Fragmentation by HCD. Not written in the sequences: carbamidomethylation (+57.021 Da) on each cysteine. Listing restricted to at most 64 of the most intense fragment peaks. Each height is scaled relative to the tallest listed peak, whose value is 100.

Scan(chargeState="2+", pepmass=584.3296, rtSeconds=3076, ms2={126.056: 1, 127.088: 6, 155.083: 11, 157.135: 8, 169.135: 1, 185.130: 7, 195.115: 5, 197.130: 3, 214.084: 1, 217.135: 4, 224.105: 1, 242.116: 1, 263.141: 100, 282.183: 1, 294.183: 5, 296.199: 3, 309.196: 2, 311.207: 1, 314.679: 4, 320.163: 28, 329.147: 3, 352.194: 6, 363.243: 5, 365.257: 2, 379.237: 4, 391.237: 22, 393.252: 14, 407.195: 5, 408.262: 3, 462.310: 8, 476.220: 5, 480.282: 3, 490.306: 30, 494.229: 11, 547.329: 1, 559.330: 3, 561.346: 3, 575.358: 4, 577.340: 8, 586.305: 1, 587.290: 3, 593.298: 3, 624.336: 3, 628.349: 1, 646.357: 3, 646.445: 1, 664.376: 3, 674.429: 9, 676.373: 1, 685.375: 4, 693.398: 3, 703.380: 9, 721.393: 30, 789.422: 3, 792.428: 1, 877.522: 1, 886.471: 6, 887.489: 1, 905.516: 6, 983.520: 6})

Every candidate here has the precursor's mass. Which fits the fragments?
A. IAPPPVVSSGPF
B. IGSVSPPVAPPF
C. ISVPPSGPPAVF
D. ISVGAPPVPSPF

Final answer: A, IAPPPVVSSGPF. Counting the matched b and y ions gives 14 for A, 2 for B, 0 for C and 2 for D.

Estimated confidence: high, 99%
Fragment annotation: [(127.088, "internal GP-CO"), (155.083, "internal GP"), (157.135, "a2"), (169.135, "internal PV-CO"), (185.130, "b2"), (195.115, "internal PP"), (197.130, "internal PV"), (224.105, "internal SGP-H2O"), (242.116, "internal SGP"), (263.141, "y2"), (282.183, "b3"), (294.183, "internal PPV"), (296.199, "internal PVV"), (320.163, "y3"), (329.147, "internal SSGP"), (379.237, "b4"), (391.237, "internal PPPV"), (393.252, "internal PPVV"), (407.195, "y4"), (476.220, "y5-H2O"), (480.282, "internal PPVVS"), (490.306, "internal PPPVV"), (494.229, "y5"), (575.358, "b6"), (577.340, "internal PPPVVS"), (593.298, "y6"), (674.429, "b7"), (789.422, "y8"), (877.522, "a10"), (886.471, "y9"), (905.516, "b10"), (983.520, "y10")]